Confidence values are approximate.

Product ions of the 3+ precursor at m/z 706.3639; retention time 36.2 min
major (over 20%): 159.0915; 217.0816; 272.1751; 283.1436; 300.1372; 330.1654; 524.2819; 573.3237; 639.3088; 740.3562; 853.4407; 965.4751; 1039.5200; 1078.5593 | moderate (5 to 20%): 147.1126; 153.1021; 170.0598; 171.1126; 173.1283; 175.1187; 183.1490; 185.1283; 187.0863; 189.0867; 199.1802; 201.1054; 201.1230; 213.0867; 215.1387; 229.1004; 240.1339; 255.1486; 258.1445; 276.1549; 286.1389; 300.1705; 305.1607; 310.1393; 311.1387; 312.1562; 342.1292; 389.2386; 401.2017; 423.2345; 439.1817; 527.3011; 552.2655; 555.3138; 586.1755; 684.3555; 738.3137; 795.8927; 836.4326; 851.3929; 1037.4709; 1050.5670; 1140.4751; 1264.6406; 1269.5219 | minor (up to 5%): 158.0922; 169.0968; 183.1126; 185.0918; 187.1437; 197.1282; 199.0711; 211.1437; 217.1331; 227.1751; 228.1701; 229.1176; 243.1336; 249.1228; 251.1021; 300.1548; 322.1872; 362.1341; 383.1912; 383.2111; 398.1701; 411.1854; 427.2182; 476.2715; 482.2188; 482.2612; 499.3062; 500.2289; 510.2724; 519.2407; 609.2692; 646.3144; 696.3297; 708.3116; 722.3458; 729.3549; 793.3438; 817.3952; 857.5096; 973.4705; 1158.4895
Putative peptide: KVPMAPPDEIWITDTTFR
Reliability: very strong
Alternatives: none
Modifications: none; Formula: C97H149N23O28S; Calculated monoisotopic mass: 2116.0663 Da; Mass error: +1.7 ppm; Intensity explained: 61%; Cleavages seen: 12 of 17; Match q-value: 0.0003; From protein: Pyruvate carboxyltransferase (Cthe_3157, A3DK73); Location: 47-64; Precursor neutral mass: 2116.070 Da; Residues the ladder does not order: K1-V2, P3-A5, P6-D8
Identified fragments: 175.1187 is y1 | 322.1872 is y2 | 423.2345 is y3 | 524.2819 is y4 | 639.3088 is y5 | 740.3562 is y6 | 853.4407 is y7 | 1039.5200 is y8 | 795.8927 is y13(2+) | 228.1701 is b2 | 527.3011 is b5 | 836.4326 is b8 | 965.4751 is b9 | 1078.5593 is b10 | 1264.6406 is b11 | 158.0922 is y1-NH3 | 305.1607 is y2-NH3 | 722.3458 is y6-H2O | 211.1437 is b2-NH3 | 510.2724 is b5-NH3 | 255.1486 is b5-H2O(2+) | 499.3062 is a5 | 1050.5670 is a10 | 169.0968 is internal AP | 185.0918 is internal PD-CO | 187.1437 is internal IT-CO | 189.0867 is internal TD-CO | 197.1282 is internal VP | 199.0711 is internal TD-H2O | 201.1054 is internal PM-CO | 213.0867 is internal PD | 215.1387 is internal IT | 217.0816 is internal TD | 229.1004 is internal PM | 243.1336 is internal EI | 249.1228 is internal TF | 272.1751 is internal IW-CO | 300.1372 is internal PMA | 300.1705 is internal IW | 310.1393 is internal PPD | 312.1562 is internal ITD-H2O | 330.1654 is internal ITD | 342.1292 is internal PDE | 439.1817 is internal PPDE | 552.2655 is internal PPDEI | 609.2692 is internal PMAPPD | 159.0915 is imm(W)

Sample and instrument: Sample conditions: organism: SEM1b microbial consortium (Ruminiclostridium thermocellum, Coprothermobacter proteolyticus, Methanothermobacter thermautotrophicus and others); material: cells from culture; medium: spruce cellulose medium; time: 13 h. Protein cleavage by trypsin. Instrument and fragmentation method: Q Exactive, HCD.